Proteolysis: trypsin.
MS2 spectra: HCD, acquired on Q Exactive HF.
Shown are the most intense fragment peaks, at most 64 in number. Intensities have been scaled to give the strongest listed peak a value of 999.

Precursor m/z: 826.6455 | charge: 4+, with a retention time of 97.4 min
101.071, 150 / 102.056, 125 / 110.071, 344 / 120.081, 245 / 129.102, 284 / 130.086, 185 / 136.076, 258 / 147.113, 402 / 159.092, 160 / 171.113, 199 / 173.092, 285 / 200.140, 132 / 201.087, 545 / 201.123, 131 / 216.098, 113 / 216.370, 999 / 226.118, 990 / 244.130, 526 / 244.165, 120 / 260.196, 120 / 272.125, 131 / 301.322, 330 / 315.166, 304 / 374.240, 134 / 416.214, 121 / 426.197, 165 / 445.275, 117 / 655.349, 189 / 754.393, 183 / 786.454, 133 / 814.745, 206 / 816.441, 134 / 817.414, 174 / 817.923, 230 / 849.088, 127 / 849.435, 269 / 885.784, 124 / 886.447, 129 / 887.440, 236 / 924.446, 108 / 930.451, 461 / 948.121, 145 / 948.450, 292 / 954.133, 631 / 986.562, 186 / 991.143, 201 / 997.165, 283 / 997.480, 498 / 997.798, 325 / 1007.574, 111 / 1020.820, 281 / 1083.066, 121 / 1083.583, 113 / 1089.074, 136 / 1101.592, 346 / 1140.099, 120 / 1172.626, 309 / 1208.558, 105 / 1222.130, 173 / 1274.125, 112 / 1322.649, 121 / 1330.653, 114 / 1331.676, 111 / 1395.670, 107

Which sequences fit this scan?
GSVAEAEDCYNTALRLCPTHADSLNNLANIK (secure, 99%)

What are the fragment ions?
147.113 → y1
260.196 → y2
374.240 → y3
445.275 → y4
786.454 → y7
986.562 → y9
1101.592 → y10
1172.626 → y11
655.349 → y12^2
754.393 → y14^2
1083.066 → y20^2
1140.099 → y21^2
814.745 → y22^3
849.088 → y23^3
1330.653 → y24^2
887.440 → y24^3
930.451 → y25^3
954.133 → y26^3
1020.820 → y28^3
244.130 → b3
315.166 → b4
129.102 → y1-H2O
130.086 → y1-NH3
1083.583 → y10-H2O
226.118 → b3-H2O
426.197 → b5-H2O
171.113 → int. VA
173.092 → int. TA
201.087 → int. AE
201.123 → int. SL
216.098 → int. NT
272.125 → int. AEA
102.056 → imm. E
110.071 → imm. H
136.076 → imm. Y

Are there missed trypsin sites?
The count is 1, after R15.

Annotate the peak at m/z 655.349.
m/z 655.349 is assigned as y12^2, that is, the last 12 residues (HADSLNNLANIK), charge 2+.

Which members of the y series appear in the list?
y1, y2, y3, y4, y7, y9, y10, y11, y12, y14, y20, y21, y22, y23, y24, y25, y26 and y28.